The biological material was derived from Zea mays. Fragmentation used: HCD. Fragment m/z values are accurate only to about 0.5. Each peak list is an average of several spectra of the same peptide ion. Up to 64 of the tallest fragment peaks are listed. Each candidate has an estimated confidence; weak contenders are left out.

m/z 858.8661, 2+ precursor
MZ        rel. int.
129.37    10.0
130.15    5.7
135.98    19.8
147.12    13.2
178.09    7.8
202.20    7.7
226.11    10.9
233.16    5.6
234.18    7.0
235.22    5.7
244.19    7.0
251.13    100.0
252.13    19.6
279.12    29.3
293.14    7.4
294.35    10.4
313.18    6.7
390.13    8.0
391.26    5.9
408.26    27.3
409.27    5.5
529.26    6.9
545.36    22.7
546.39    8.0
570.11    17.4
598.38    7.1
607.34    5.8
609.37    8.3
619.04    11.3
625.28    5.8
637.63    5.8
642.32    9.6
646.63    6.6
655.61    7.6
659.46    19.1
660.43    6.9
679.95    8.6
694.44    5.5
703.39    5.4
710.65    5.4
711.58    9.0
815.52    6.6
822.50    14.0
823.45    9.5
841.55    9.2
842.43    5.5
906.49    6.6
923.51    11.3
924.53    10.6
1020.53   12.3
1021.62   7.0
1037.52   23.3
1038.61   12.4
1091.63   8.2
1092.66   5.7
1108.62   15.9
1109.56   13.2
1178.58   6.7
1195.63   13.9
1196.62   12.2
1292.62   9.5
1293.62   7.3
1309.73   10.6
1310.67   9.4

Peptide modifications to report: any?
No modifications to list.

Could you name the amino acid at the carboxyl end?
K = lysine.

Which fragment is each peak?
147.12,y1
294.35,y2
545.36,y4
659.46,y5
822.50,y6
923.51,y7
1037.52,y8
1108.62,y9
1195.63,y10
598.38,y10++
1309.73,y11
279.12,b2
609.37,b5
642.32,y5-NH3
906.49,y7-NH3
1020.53,y8-NH3
1091.63,y9-NH3
1178.58,y10-NH3
390.13,b3-H2O
251.13,a2
408.26,b3 or y3
1292.62,b11-NH3 or y11-NH3
546.39,y4 13C
660.43,y5 13C
823.45,y6 13C
1021.62,y8-NH3 13C
1038.61,y8 13C
1092.66,y9-NH3 13C
1109.56,y9 13C
1196.62,y10 13C
1310.67,y11 13C

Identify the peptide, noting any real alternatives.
{"DYENSANTYNHNFK": 0.99}

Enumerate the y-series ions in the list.
y1, y2, y4, y5, y6, y7, y8, y9, y10 and y11.

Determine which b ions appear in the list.
b2 and b5.